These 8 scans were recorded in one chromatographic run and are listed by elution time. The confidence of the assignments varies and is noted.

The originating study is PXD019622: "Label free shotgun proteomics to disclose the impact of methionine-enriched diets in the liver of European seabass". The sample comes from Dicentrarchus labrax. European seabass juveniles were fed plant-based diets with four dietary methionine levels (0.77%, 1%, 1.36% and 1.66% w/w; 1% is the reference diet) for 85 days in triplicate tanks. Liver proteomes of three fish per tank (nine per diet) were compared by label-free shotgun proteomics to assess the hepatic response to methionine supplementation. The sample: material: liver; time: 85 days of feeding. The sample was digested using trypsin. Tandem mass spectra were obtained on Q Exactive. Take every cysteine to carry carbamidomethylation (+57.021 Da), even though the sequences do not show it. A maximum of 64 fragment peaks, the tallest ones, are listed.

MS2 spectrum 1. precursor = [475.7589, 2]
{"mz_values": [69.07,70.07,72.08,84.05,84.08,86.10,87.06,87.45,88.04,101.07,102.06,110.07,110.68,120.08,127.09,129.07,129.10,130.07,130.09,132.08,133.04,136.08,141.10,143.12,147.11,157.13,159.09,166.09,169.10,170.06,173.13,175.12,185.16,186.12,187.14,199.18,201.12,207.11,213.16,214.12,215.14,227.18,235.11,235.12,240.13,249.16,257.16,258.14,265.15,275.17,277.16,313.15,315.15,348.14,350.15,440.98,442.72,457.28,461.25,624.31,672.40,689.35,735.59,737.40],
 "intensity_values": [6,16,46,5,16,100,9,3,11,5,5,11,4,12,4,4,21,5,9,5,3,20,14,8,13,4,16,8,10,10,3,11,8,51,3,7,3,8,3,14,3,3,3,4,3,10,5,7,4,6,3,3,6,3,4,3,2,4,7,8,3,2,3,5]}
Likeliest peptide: unassigned
Observed mass: 949.503 Da

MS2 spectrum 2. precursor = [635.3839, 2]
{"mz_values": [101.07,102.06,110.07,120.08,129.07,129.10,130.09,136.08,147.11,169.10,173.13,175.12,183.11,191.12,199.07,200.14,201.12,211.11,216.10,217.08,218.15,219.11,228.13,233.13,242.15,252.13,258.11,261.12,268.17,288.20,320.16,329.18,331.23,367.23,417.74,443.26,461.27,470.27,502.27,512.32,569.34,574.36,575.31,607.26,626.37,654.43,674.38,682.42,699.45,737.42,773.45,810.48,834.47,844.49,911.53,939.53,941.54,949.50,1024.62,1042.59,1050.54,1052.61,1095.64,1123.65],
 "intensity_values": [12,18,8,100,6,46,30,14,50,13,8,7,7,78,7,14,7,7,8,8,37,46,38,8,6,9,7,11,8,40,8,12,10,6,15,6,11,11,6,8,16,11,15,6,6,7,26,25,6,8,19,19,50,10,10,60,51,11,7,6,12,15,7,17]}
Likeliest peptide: RLLEGLQELAK (probable)
Calculated mass: 1268.7452 Da; Cleavages seen: 7 of 10; Observed mass: 1268.753 Da; Order taken from the database: R1-E4
Matched peaks: 147.11 is y1, 218.15 is y2, 331.23 is y3, 512.32 is b4, 569.34 is b5, 682.42 is b6, 810.48 is b7, 939.53 is b8, 470.27 is b8^2, 1052.61 is b9, 1123.65 is b10, 129.10 is y1-18, 130.09 is y1-17, 200.14 is y2-18, 201.12 is y2-17, 1095.64 is y10-18, 654.43 is a6, 911.53 is a8, 626.37 is precursor-18^2, 101.07 is Imm-Q, 102.06 is Imm-E
Likely also present: INTPAVVTADLR, charge 2, m/z 635.36; its peaks: 175.12 is y1, 228.13 is b2, 288.20 is y2, 329.18 is b3, 575.31 is y5, 674.38 is y6, 773.45 is y7, 844.49 is y8, 941.54 is y9, 1042.59 is y10

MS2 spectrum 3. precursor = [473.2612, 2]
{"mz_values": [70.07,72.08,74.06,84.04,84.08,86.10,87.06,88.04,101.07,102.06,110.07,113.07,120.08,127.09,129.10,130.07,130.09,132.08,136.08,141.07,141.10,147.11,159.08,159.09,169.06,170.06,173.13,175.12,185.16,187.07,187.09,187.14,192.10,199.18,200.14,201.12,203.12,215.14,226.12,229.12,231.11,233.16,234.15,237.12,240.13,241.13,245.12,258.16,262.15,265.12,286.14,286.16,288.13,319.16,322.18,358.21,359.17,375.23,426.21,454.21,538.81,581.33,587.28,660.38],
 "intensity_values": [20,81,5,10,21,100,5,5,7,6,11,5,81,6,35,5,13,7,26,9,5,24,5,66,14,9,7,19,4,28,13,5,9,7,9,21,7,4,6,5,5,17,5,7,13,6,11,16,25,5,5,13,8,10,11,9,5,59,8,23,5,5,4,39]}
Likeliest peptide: EGVWVISR (likely)
Observed mass: 944.508 Da
Matched peaks: 175.12 is y1, 262.15 is y2, 375.23 is y3, 660.38 is y5, 187.07 is b2, 286.14 is b3, 245.12 is y2-17, 358.21 is y3-17, 322.18 is y5-17^2, 169.06 is b2-18, 454.21 is b4-18, 102.06 is a1, 159.08 is a2, 173.13 is internal-IS-28, 201.12 is internal-IS, 258.16 is internal-VW-28, 286.16 is internal-VW, 72.08 is Imm-V, 84.04 is Imm-E-18, 86.10 is Imm-L/I, 159.09 is Imm-W

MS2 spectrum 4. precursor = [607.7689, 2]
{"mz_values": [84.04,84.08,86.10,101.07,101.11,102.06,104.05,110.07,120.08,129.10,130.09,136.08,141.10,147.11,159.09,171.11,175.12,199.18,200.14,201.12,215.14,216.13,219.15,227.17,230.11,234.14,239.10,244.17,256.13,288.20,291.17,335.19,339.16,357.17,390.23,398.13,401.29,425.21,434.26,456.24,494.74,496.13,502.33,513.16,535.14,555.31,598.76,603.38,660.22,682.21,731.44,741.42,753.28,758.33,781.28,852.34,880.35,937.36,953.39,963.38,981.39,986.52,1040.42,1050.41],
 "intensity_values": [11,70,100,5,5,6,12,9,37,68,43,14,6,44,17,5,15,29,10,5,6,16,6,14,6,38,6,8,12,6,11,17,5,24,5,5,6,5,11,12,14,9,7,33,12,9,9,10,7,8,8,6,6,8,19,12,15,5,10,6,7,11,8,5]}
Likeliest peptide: none found
Observed mass: 1213.523 Da

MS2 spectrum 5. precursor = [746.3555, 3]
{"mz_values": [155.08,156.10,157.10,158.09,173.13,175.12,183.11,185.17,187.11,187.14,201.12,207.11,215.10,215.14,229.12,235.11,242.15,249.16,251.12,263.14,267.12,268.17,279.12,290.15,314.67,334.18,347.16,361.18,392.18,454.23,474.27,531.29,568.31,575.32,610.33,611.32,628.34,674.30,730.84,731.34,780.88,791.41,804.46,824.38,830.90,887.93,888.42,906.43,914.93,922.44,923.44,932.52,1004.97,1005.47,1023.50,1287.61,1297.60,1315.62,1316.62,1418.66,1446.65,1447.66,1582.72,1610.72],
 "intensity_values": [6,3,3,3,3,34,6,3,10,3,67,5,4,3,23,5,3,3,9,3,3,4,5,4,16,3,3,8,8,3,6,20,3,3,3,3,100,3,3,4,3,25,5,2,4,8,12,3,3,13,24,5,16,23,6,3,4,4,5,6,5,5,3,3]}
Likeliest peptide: none found
Observed mass: 2236.045 Da

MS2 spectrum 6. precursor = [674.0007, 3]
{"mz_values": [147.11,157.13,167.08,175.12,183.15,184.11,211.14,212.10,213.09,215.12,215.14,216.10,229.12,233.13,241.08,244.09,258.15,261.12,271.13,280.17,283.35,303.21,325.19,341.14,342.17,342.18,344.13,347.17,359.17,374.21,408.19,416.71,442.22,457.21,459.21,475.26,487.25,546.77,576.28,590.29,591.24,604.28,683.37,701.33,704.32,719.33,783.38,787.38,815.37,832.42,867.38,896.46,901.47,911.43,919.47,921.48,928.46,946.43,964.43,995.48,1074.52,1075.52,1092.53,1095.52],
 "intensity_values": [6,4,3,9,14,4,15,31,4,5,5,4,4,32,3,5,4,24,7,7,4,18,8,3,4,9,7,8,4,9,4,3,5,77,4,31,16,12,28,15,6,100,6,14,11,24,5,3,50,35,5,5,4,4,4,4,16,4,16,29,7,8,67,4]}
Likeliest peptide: unidentified
Observed mass: 2018.980 Da

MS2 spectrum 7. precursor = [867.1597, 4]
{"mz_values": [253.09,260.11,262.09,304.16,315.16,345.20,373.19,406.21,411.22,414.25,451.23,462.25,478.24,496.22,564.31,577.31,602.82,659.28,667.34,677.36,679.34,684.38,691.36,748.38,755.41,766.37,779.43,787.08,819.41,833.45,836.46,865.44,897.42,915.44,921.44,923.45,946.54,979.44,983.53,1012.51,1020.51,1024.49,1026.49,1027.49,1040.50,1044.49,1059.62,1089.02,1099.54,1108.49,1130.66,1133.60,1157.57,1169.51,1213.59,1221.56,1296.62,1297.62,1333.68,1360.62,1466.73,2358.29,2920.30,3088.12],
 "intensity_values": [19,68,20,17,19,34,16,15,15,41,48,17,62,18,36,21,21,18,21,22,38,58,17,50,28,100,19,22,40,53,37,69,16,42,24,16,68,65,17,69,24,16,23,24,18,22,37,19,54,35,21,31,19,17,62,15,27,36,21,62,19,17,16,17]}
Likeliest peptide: none found
Observed mass: 3464.610 Da

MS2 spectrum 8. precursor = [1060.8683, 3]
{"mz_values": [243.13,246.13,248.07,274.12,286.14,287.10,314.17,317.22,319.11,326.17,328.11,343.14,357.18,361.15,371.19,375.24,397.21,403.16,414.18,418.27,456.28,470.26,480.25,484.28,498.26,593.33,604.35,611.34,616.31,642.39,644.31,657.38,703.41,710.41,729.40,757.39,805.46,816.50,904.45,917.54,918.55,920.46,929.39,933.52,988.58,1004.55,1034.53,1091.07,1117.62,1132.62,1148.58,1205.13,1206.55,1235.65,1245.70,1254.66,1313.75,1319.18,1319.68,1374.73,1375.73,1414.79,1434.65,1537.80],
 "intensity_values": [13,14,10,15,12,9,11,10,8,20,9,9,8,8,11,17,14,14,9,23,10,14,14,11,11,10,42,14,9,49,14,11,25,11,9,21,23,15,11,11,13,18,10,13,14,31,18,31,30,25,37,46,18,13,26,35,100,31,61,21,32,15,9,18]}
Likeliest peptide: no confident match
Observed mass: 3179.583 Da